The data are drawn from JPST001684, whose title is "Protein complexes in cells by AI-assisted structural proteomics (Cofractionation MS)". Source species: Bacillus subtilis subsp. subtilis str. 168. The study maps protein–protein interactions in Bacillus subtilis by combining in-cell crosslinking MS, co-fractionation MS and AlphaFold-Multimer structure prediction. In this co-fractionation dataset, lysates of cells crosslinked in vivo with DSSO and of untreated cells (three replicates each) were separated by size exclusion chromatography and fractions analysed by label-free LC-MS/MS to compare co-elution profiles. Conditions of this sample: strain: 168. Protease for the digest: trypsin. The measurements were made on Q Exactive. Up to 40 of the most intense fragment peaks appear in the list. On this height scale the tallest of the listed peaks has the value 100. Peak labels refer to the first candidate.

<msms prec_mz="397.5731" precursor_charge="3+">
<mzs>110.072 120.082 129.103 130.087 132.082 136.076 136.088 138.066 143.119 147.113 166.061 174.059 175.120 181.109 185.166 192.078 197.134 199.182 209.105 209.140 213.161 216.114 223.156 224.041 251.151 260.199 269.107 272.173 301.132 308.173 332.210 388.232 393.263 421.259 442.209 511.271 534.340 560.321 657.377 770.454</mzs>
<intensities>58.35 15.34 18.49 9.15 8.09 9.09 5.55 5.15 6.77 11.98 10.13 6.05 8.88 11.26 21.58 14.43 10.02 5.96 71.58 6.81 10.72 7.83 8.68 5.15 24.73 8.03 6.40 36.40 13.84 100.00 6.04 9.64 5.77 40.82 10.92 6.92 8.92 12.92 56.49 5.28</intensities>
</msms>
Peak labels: 147.113 is y1; 260.199 is y2; 560.321 is y4; 657.377 is y5; 770.454 is y6; 209.105 is b2; 308.173 is b3; 421.259 is b4; 534.340 is b5; 129.103 is y1-H2O; 130.087 is y1-NH3; 181.109 is a2; 393.263 is a4; 185.166 is int(VI-CO); 213.161 is int(VI); 223.156 is int(HL-CO); 251.151 is int(HL); 301.132 is int(YH); 511.271 is int(LPYH); 110.072 is imm. H; 136.076 is imm. Y
Best hit: AHVILPYHLK
Reliability: 99%
Chemical formula: C58H91N15O12; Error: +0.3 ppm; Cleavages seen: 7 of 9; Species: Bacillus subtilis; Measured neutral mass: 1189.697 Da; Order taken from the database: A1-H2, Y7-H8